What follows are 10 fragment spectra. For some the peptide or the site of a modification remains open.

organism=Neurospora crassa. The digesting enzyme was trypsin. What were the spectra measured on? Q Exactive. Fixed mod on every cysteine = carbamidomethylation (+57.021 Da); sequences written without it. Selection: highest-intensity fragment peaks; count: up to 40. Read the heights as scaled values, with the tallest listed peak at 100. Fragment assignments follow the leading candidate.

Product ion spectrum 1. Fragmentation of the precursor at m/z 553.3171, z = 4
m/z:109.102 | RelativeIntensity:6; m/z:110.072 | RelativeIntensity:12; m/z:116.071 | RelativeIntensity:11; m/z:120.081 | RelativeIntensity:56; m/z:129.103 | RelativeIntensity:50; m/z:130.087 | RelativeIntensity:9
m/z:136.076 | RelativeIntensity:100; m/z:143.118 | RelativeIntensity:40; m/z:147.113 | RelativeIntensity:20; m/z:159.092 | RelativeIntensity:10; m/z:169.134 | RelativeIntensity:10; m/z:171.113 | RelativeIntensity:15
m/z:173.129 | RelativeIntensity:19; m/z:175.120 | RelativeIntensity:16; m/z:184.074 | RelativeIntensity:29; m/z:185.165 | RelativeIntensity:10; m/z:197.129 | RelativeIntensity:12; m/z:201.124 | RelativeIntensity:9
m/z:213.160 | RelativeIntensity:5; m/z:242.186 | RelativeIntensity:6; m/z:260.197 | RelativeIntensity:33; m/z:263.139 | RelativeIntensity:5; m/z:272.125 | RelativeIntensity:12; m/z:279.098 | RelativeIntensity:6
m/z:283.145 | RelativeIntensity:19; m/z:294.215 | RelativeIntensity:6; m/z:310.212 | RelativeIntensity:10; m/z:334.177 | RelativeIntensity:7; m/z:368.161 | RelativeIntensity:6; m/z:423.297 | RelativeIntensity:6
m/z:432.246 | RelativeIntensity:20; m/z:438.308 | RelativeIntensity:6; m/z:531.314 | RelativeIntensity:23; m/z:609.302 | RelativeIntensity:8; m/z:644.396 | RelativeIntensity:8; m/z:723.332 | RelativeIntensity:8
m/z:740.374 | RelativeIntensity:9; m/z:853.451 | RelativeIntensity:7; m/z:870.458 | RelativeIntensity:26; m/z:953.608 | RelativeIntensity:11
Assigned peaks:
147.113 → y1
260.197 → y2
432.246 → y4
531.314 → y5
644.396 → y6
953.608 → y9
171.113 → b2
334.177 → b3
129.103 → y1-H2O
130.087 → y1-NH3
242.186 → y2-H2O
143.118 → a2
169.134 → internal PV-CO
173.129 → internal SI-CO
185.165 → internal VL-CO
197.129 → internal PV
201.124 → internal SI
213.160 → internal VL
272.125 → internal VGD
279.098 → internal YD
310.212 → internal PVL
368.161 → internal YFG
423.297 → internal PVLL
438.308 → internal IKPV
120.081 → immonium F
136.076 → immonium Y
Hits:
1. GLYFGLYDSIKPVLLVGDLK 0.90
Elemental formula: C107H168N22O28
Theoretical neutral mass: 2209.2398 Da
Explained intensity: 75%
Protein: ADP,ATP carrier protein (aac, P02723)

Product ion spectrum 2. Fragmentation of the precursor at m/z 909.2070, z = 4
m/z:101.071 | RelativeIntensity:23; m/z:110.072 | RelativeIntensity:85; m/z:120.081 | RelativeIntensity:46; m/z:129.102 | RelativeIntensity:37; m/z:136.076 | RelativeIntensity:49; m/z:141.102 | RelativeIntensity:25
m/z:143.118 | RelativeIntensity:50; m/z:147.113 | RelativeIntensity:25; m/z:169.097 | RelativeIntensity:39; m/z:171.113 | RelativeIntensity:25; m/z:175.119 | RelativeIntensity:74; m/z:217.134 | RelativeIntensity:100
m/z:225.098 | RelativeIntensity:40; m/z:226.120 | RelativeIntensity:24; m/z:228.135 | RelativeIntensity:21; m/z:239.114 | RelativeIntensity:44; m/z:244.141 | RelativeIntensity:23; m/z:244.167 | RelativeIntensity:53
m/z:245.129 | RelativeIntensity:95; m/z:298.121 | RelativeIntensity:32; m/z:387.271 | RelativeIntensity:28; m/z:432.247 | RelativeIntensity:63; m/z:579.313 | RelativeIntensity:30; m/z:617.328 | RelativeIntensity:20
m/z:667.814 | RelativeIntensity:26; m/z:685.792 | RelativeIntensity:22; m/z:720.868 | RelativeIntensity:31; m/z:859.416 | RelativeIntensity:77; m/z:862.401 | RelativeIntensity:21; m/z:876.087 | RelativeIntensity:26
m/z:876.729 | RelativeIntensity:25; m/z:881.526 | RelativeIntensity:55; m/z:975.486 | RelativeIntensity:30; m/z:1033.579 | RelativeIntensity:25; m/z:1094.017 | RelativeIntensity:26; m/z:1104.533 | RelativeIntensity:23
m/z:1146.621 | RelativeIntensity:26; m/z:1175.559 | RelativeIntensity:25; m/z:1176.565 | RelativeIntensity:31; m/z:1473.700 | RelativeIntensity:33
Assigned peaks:
147.113 → y1
432.247 → y4
579.313 → y5
1146.621 → y12
244.141 → b2
129.102 → y1-H2O
1033.579 → b10-H3PO4
101.071 → immonium Q
120.081 → immonium F
136.076 → immonium Y
Hits:
1. SRPAPITIS(+79.97)QPPTPQSSLYPMSAPATGAAVFPSTK 0.30
2. SRPAPIT(+79.97)ISQPPTPQSSLYPMSAPATGAAVFPSTK 0.10
3. SRPAPITISQPPT(+79.97)PQSSLYPMSAPATGAAVFPSTK 0.05
The doubt is over which residue is modified.

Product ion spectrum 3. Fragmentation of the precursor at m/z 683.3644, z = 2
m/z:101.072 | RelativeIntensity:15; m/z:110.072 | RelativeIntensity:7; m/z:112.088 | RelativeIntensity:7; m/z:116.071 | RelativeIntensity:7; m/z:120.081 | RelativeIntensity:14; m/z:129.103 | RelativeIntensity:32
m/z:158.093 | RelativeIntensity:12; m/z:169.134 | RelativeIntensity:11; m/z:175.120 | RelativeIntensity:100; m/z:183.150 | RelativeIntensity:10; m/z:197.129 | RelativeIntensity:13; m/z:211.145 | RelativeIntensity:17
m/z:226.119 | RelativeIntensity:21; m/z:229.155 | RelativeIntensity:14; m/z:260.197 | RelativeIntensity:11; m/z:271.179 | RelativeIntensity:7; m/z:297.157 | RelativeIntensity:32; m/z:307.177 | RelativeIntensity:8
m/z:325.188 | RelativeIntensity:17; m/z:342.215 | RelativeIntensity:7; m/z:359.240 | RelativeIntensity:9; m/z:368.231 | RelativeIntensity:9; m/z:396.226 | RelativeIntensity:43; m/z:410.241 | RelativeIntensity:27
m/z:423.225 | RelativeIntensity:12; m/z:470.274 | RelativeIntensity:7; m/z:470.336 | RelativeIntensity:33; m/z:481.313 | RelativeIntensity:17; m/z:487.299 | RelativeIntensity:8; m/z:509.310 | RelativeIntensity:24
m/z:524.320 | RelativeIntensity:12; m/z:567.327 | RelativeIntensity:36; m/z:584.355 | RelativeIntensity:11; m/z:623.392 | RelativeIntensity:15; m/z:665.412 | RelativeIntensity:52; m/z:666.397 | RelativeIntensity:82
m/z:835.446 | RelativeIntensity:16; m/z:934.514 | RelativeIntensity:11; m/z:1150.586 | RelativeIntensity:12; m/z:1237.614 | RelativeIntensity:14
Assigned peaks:
175.120 → y1
835.446 → y8
934.514 → y9
1150.586 → y11
1237.614 → y12
423.225 → b8²⁺
158.093 → y1-NH3
112.088 → immonium R-NH3
120.081 → immonium F
Hits:
1. KSSEVSNIFAGAR 0.90
Elemental formula: C58H96N18O20
Theoretical neutral mass: 1364.7048 Da
Explained intensity: 24%
Protein: Short chain oxidoreductase (NCU10572, V5ILT5)

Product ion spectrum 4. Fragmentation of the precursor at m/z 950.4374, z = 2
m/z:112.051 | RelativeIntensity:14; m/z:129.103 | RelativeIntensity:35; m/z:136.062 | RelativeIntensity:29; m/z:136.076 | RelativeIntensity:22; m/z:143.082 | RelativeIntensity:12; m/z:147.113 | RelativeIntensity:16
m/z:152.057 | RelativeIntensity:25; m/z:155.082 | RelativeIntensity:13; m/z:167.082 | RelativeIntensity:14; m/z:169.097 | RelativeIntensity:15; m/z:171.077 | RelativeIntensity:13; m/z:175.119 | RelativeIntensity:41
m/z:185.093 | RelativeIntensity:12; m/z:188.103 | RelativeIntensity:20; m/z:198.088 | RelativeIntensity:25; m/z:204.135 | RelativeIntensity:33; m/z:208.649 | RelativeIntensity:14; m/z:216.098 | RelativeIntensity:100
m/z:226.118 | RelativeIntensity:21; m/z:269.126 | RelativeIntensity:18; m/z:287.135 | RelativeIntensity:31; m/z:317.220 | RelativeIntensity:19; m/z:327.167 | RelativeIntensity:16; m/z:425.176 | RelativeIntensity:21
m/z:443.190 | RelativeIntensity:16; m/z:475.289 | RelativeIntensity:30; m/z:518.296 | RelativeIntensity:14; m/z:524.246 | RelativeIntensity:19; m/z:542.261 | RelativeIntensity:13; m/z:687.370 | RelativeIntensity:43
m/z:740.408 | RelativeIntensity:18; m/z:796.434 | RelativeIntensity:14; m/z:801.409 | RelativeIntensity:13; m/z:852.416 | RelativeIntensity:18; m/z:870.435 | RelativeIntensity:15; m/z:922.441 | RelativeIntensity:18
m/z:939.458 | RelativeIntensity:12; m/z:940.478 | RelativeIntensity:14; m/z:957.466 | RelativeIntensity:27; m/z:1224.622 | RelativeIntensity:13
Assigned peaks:
147.113 → y1
204.135 → y2
317.220 → y3
475.289 → y5
687.370 → y7
801.409 → y8
216.098 → b2
287.135 → b3
129.103 → y1-H2O
870.435 → y9-H3PO4
957.466 → y10-H3PO4
198.088 → b2-H2O
269.126 → b3-H2O
443.190 → b5-H2O
542.261 → b6-H2O
188.103 → a2
Hits:
1. NTASSVATLSS(+79.97)NPDGTLGK 0.65
2. NTASSVATLS(+79.97)SNPDGTLGK 0.25
The doubt is over which residue is modified.
Protein: GTPase-activating protein GYP5 (NCU08499, Q7RUP0)

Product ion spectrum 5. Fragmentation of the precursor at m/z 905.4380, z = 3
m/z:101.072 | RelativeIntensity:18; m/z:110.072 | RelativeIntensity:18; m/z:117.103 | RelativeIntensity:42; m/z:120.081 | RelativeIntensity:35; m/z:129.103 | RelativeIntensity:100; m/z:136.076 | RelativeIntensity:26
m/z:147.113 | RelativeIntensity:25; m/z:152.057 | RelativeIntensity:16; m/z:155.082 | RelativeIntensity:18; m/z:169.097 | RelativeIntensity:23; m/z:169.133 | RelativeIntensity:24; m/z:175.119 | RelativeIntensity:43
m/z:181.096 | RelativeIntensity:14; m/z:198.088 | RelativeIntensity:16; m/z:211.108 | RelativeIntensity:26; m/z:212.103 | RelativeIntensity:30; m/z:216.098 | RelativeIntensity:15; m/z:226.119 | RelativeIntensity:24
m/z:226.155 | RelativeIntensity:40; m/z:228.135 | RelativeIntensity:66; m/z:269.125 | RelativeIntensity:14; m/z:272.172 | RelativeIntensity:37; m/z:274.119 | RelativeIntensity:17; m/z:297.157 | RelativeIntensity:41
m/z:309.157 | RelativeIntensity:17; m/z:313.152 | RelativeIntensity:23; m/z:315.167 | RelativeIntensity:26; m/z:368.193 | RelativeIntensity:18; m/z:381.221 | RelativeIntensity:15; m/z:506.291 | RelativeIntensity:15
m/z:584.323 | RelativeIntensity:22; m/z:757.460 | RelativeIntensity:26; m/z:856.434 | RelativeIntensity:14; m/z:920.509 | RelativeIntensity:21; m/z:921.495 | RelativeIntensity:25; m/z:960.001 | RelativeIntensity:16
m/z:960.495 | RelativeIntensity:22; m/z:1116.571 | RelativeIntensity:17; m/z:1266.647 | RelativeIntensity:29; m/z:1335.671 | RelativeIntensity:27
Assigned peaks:
175.119 → y1
272.172 → y2
1266.647 → y11
228.135 → b2
315.167 → b3
1335.671 → y12-H3PO4
960.001 → y18-H3PO4²⁺
211.108 → b2-NH3
297.157 → b3-H2O
368.193 → b4-H2O
313.152 → internal PNT
584.323 → internal PGFGPK
101.072 → immonium Q
120.081 → immonium F
136.076 → immonium Y
960.495 → y18-H3PO4²⁺ M+1
Hits:
1. VQSAPNTPGFGPKS(+79.97)PTFSQYALSPR 0.75
2. VQSAPNTPGFGPKSPTFSQYALS(+79.97)PR 0.10
The doubt is over which residue is modified.
Protein: Hyphal anastamosis-8 protein (ham-8, Q7SEK3)

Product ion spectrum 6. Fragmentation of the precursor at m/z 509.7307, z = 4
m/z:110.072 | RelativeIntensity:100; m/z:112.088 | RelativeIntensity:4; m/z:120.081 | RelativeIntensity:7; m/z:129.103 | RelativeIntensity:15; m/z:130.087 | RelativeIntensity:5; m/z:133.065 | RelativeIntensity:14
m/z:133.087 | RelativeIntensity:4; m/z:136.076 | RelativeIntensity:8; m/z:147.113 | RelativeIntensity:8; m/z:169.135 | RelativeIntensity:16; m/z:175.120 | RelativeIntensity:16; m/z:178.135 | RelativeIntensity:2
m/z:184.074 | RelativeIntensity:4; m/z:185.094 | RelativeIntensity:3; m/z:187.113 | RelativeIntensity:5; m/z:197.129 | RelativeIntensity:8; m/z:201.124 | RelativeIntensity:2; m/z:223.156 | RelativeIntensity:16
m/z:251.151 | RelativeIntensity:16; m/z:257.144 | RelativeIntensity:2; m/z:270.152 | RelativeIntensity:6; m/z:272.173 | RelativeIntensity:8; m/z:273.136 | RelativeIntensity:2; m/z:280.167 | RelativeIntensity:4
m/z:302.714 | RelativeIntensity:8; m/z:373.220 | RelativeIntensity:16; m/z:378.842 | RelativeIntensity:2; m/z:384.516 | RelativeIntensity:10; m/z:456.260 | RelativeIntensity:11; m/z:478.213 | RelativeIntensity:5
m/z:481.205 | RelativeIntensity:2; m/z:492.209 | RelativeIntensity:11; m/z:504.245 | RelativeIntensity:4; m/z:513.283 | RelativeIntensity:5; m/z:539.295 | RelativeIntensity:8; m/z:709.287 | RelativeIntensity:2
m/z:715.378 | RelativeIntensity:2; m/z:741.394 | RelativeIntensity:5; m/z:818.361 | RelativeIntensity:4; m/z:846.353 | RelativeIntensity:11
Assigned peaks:
175.120 → y1
373.220 → y3
187.113 → y3²⁺
251.151 → b2
481.205 → b4
709.287 → b6
846.353 → b7
492.209 → b8²⁺
456.260 → y4-H3PO4
223.156 → a2
818.361 → a7
169.135 → internal PV-CO
197.129 → internal PV
201.124 → internal VT
110.072 → immonium H
112.088 → immonium R-NH3
Hits:
1. HLDDNNHHPVTTTT(+79.97)PTR 0.80
2. HLDDNNHHPVT(+79.97)TTTPTR 0.05
3. HLDDNNHHPVTT(+79.97)TTPTR 0.05
The doubt is over which residue is modified.
Protein: C2H2 transcription factor (NCU05064, Q7RXC0)

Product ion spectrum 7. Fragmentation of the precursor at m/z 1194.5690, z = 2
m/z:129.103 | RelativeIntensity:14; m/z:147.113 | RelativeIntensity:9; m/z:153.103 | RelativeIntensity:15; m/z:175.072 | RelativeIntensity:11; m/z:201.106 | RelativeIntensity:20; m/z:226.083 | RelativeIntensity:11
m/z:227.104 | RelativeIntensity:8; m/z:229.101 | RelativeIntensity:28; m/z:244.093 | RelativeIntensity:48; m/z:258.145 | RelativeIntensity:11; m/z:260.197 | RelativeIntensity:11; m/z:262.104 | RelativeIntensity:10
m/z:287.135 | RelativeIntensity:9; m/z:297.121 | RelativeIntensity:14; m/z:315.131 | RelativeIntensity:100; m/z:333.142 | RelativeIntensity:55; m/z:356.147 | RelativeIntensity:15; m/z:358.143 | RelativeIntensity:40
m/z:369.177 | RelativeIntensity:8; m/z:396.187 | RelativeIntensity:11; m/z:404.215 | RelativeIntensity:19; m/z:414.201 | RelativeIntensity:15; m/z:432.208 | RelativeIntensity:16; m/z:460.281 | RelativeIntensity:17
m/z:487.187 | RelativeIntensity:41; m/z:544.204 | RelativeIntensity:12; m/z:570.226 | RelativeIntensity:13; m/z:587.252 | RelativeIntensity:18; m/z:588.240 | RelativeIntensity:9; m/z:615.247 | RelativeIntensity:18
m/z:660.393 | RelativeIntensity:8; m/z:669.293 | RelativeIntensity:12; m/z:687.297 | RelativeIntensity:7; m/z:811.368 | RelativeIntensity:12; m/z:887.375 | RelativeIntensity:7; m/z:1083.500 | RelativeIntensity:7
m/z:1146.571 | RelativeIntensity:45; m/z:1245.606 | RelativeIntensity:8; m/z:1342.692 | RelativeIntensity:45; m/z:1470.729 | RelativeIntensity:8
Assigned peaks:
147.113 → y1
260.197 → y2
460.281 → y4
660.393 → y6
1146.571 → y10
1342.692 → y12
175.072 → b2
262.104 → b3
333.142 → b4
432.208 → b5
129.103 → y1-H2O
244.093 → b3-H2O
315.131 → b4-H2O
414.201 → b5-H2O
404.215 → a5
201.106 → internal PM-CO
227.104 → internal PE
229.101 → internal PM
258.145 → internal SAV
356.147 → internal PEE
358.143 → internal PME
487.187 → internal PMEE
544.204 → internal PMEEG
615.247 → internal PMEEGA
Hits:
1. SSSAVPMEEGAPVPEEMTVAEIK 0.99
Elemental formula: C101H166N24O38S2
Theoretical neutral mass: 2387.1236 Da
Explained intensity: 78%
Protein: 12-oxophytodienoate reductase 1 (mig-3, Q7RWB4)

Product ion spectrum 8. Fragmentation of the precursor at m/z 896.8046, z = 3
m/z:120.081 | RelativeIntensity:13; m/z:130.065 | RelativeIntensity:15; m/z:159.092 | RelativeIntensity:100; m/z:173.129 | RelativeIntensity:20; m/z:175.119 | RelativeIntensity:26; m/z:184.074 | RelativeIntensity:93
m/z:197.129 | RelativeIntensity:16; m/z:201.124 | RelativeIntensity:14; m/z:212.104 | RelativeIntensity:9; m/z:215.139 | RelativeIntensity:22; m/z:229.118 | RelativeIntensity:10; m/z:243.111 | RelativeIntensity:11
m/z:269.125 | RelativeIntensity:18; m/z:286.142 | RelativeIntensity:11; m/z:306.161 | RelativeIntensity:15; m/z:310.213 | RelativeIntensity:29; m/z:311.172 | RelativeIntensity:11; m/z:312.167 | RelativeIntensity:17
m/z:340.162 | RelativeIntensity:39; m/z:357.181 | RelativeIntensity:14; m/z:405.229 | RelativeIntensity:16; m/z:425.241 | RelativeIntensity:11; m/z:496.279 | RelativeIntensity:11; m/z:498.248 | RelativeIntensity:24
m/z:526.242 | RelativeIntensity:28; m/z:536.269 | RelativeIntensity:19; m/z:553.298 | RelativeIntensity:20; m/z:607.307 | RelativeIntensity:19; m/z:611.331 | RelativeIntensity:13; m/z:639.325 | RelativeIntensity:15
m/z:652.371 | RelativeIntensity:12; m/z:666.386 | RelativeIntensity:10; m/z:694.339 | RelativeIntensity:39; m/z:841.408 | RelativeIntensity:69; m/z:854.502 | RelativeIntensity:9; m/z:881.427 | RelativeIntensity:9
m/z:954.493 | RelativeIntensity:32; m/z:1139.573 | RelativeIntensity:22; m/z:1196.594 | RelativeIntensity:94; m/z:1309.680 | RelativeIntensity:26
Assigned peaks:
175.119 → y1
306.161 → y2
405.229 → y3
536.269 → y4
607.307 → y5
694.339 → y6
841.408 → y7
954.493 → y8
1139.573 → y10
1196.594 → y11
1309.680 → y12
215.139 → b2
854.502 → b9
197.129 → b2-H2O
310.213 → b3-H2O
666.386 → b7-H2O
201.124 → internal VE-CO
212.104 → internal PGG
229.118 → internal VE
243.111 → internal GGQ
269.125 → internal PGGG
340.162 → internal PGGGA
526.242 → internal PGGGAW
120.081 → immonium F
159.092 → immonium W
Hits:
1. ITIVEAGVAPGGGAWLGGQLFSAMVMR 0.99
Elemental formula: C121H194N32O33S2
Theoretical neutral mass: 2687.3927 Da
Explained intensity: 70%
Protein: Thiamine thiazole synthase (NCU06110, Q1K6I4)

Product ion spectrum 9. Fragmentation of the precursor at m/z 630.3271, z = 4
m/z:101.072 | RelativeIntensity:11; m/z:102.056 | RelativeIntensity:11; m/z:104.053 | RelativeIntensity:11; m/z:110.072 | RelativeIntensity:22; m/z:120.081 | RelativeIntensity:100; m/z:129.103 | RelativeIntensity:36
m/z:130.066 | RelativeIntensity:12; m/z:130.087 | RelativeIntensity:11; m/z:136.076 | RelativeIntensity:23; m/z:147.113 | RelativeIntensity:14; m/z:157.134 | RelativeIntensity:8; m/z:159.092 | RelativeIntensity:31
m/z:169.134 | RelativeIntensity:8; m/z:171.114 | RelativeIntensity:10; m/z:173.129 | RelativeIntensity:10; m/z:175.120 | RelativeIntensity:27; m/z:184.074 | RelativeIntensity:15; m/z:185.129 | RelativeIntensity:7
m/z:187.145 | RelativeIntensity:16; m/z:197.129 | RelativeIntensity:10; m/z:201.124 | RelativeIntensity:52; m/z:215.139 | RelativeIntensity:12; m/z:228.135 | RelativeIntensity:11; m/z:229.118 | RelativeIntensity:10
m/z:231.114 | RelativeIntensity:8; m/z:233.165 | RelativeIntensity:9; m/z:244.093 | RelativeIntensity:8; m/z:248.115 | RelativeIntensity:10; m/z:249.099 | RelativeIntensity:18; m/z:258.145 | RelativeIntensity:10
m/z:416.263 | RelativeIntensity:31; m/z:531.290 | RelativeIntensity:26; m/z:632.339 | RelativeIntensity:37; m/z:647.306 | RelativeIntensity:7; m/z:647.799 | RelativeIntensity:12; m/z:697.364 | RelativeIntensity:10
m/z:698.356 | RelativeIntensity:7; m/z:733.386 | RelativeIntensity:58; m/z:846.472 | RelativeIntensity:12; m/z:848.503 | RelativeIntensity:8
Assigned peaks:
175.120 → y1
416.263 → y3
531.290 → y4
632.339 → y5
733.386 → y6
846.472 → y7
248.115 → b2-H2O
249.099 → b2-NH3
647.306 → b11-H2O²⁺
647.799 → b11-NH3²⁺
101.072 → a1
157.134 → internal AL-CO
185.129 → internal AL
187.145 → internal TL-CO
197.129 → internal TL-H2O
215.139 → internal TL
244.093 → internal DQ
698.356 → internal PTWEAL
102.056 → immonium E
110.072 → immonium H
120.081 → immonium F
159.092 → immonium W
Hits:
1. QHADKFPTWEALFTLTTDQLR 0.90
Elemental formula: C115H172N30O34
Theoretical neutral mass: 2517.2652 Da
Explained intensity: 64%
Protein: Small ribosomal subunit protein mS41 (fyv4, Q1K6Q3)

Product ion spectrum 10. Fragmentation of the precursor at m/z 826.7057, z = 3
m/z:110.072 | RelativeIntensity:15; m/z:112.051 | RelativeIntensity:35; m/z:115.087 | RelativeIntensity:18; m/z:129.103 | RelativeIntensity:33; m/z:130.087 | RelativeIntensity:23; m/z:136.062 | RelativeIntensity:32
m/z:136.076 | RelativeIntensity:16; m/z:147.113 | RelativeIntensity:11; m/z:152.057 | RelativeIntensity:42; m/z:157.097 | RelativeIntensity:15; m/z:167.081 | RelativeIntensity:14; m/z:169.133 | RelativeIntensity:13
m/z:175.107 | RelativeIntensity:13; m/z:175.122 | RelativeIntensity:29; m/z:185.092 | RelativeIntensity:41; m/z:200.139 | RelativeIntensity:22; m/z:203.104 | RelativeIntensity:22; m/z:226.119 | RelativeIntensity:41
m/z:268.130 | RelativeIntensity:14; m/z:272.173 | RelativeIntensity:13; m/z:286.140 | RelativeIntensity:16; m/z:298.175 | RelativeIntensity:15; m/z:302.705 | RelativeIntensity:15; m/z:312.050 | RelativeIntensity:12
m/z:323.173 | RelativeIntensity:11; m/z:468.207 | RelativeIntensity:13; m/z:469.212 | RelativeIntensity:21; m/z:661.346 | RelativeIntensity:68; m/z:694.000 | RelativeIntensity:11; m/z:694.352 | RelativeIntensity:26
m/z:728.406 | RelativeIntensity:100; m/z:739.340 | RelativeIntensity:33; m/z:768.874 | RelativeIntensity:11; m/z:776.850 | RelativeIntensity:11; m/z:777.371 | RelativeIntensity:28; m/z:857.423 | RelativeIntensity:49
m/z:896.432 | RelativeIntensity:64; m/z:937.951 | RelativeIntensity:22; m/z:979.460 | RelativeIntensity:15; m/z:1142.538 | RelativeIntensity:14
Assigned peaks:
175.122 → y1
896.432 → y8
661.346 → y12²⁺
203.104 → b2
937.951 → y17-H3PO4²⁺
185.092 → b2-H2O
286.140 → b3-H2O
175.107 → a2
136.076 → immonium Y
Hits:
1. TTTTTT(+79.97)PEEDTRAPSSEAYLAR 0.55